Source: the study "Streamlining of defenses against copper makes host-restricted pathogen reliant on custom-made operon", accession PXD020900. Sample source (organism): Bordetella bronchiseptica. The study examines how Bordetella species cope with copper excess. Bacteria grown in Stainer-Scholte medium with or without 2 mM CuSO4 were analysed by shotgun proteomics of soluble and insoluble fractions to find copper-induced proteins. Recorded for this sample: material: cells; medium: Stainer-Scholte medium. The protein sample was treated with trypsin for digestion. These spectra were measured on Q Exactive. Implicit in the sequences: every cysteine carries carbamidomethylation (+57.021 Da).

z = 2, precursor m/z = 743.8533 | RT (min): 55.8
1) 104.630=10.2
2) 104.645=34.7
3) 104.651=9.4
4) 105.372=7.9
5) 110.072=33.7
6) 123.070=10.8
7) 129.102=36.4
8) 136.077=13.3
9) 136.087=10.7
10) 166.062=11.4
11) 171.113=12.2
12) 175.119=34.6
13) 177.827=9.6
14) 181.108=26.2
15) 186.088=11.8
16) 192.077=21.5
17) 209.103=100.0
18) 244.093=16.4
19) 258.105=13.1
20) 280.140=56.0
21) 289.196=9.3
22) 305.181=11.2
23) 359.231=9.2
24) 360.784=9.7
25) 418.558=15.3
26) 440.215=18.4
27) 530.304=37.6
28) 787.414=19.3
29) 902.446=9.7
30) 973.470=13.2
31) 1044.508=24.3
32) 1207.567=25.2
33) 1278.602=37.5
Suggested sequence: AHAYAADAADAGQVR - high, 99%
PTMs: none | Elemental formula: C62H95N21O22 | Mass error: -2.7 ppm | Bond coverage: 7 of 14 | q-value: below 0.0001 | Protein: KR domain protein (L490_3963, A0ABR4RB85) | Location: 62-76 | Species: Bordetella bronchiseptica | Precursor neutral mass: 1485.692 Da | Residues the ladder does not order: A1-H2, A6-D7, A8-D10, A11-V14
Assignments: 175.119 y(1), 530.304 y(5), 787.414 y(8), 973.470 y(10), 1044.508 y(11), 1207.567 y(12), 1278.602 y(13), 209.103 b(2), 280.140 b(3), 181.108 a(2), 186.088 int. GQ, 244.093 int. DAG, 110.072 H immonium, 136.077 Y immonium